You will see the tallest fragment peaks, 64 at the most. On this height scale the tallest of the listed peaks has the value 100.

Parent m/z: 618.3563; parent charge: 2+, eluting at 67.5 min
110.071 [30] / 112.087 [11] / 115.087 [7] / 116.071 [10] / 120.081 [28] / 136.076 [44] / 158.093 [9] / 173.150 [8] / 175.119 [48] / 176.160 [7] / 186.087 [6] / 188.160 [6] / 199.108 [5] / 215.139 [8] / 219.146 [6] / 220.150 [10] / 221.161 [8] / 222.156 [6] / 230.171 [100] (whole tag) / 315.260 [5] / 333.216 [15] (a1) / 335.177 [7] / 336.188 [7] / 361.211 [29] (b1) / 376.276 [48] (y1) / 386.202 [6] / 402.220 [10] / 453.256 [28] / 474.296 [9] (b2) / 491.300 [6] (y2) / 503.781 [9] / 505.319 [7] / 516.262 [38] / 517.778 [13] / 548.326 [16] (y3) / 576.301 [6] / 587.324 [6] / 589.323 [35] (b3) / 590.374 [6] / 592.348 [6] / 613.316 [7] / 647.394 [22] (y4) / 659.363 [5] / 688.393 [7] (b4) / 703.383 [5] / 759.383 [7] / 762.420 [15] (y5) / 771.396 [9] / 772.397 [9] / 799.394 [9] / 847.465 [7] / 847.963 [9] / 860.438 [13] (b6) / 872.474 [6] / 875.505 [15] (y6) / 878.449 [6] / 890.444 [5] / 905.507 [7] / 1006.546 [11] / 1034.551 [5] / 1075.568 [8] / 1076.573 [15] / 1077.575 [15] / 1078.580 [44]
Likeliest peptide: [TMT6plex]-MIDVGDK[TMT6plex]
Conf.: 0.99
PTMs: a TMT 6/10/11-plex tag on the N-terminus and a TMT 6/10/11-plex tag on K7; Chemical formula: C48[13C]8H96N10[15N]2O16S; Theoretical neutral mass: 1234.6997 Da; Bond coverage: 6 of 6; Measured neutral mass: 1234.698 Da; Order not fixed by the main ion series: none

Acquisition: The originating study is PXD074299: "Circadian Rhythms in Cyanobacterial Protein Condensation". The sample was prepared from Synechococcus elongatus PCC 7942 = FACHB-805. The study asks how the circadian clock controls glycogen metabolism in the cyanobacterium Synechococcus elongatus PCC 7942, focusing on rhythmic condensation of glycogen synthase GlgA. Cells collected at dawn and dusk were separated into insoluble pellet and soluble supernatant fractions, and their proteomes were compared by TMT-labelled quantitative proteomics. Sample conditions: strain: PCC 7942; time: dawn; extract: insoluble pellet fraction. The protease here was trypsin. Instrument: Orbitrap Fusion Lumos (fragmentation by HCD).